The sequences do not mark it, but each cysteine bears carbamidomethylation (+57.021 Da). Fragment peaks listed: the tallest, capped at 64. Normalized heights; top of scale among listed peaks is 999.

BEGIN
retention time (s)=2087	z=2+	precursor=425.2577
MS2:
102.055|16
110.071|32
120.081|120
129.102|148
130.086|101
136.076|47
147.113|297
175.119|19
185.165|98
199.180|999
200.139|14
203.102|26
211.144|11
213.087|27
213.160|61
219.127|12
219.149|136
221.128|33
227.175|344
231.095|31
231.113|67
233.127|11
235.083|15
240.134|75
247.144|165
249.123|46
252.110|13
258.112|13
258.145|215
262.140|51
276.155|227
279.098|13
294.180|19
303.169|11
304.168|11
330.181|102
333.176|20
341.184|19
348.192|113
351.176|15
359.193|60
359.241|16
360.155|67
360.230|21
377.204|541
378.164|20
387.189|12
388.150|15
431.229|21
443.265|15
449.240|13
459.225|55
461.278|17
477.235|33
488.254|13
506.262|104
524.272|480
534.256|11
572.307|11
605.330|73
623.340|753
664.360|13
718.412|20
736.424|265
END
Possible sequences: {"LLVFTEK": "very strong"}
Mods: none
Molecular formula: C41H68N8O11
Calculated mass: 848.5008 Da
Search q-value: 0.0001
Source protein: Protein HGH1 (HGH1, P48362)
Residues: 215-221
Species: Saccharomyces cerevisiae
What each peak is:
* 102.06 = imm E
* 120.08 = imm F
* 129.10 = y1-H2O
* 130.09 = y1-NH3
* 147.11 = y1
* 185.17 = internal LV-CO
* 199.18 = a2
* 213.16 = internal LV
* 219.15 = internal VF-CO
* 221.13 = internal FT-CO
* 227.18 = b2
* 231.11 = internal FT-H2O
* 247.14 = internal VF
* 249.12 = internal FT
* 258.15 = y2-H2O
* 276.16 = y2
* 303.17 = y5-H2O++
* 330.18 = internal VFT-H2O
* 348.19 = internal VFT
* 359.19 = y3-H2O
* 360.16 = internal FTE-H2O
* 360.23 = internal LVF
* 377.20 = y3
* 378.16 = internal FTE
* 461.28 = internal LVFT
* 477.24 = internal VFTE
* 506.26 = y4-H2O
* 524.27 = y4
* 605.33 = y5-H2O
* 623.34 = y5
* 718.41 = y6-H2O
* 736.42 = y6

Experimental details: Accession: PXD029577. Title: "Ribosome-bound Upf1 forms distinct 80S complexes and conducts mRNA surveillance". Material from Saccharomyces cerevisiae was analysed. RNase I-digested lysates; anti-FLAG immunopurification of ribosomes; sucrose cushion pelleting; short SDS-PAGE, in-gel trypsin digestion; nanoLC C18 reversed-phase, 60 min gradient; data-dependent HCD MS/MS on Orbitrap Fusion Lumos or Q Exactive. Experimental condition: method: Orbitrap Fusion Lumos, C-terminal FLAG tag dataset. Protease for the digest: trypsin.